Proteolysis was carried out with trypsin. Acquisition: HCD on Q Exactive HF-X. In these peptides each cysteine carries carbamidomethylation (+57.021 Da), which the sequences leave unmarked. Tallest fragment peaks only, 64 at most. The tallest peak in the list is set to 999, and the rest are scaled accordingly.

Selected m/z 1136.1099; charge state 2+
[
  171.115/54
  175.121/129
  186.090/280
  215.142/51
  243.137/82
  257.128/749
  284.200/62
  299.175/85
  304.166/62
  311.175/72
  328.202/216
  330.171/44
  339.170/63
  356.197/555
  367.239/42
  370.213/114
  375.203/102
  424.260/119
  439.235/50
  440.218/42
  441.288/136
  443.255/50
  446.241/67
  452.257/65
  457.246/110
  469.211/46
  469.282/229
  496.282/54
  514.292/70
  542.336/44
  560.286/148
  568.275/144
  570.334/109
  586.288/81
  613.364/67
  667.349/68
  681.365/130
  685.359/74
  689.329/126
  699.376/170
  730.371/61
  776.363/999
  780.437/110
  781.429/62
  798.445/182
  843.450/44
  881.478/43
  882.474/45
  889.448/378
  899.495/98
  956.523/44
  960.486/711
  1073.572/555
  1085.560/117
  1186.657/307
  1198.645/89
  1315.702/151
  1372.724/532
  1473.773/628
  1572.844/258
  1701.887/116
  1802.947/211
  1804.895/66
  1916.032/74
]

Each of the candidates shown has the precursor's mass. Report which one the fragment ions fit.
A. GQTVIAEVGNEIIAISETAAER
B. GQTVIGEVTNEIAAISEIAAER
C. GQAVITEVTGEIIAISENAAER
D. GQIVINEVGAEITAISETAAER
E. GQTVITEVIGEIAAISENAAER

Chosen: C (GQAVITEVTGEIIAISENAAER). The b and y ion matches total 11 for A, 6 for B, 29 for C, 6 for D and 10 for E.

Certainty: secure, 99%
Peak identities: y1 = 175.121, y2 = 304.166, y3 = 375.203, y4 = 446.241, y5 = 560.286, y6 = 689.329, y7 = 776.363, y8 = 889.448, y9 = 960.486, y10 = 1073.572, y11 = 1186.657, y12 = 1315.702, y13 = 1372.724, y14 = 1473.773, y15 = 1572.844, y16 = 1701.887, y17 = 1802.947, y18 = 1916.032, b2 = 186.090, b3 = 257.128, b4 = 356.197, b5 = 469.282, b6 = 570.334, b7 = 699.376, b8 = 798.445, b9 = 899.495, b10 = 956.523, b11 = 1085.560, b12 = 1198.645, b4-NH3 = 339.170, b5-NH3 = 452.257, b7-H2O = 681.365, b8-H2O = 780.437, b9-H2O = 881.478, b9-NH3 = 882.474, a4 = 328.202, a5 = 441.288, a6 = 542.336, internal AV = 171.115, internal IT = 215.142, internal EI = 243.137, internal AVI = 284.200, internal QAV = 299.175, internal TEV = 330.171, internal VITE = 443.255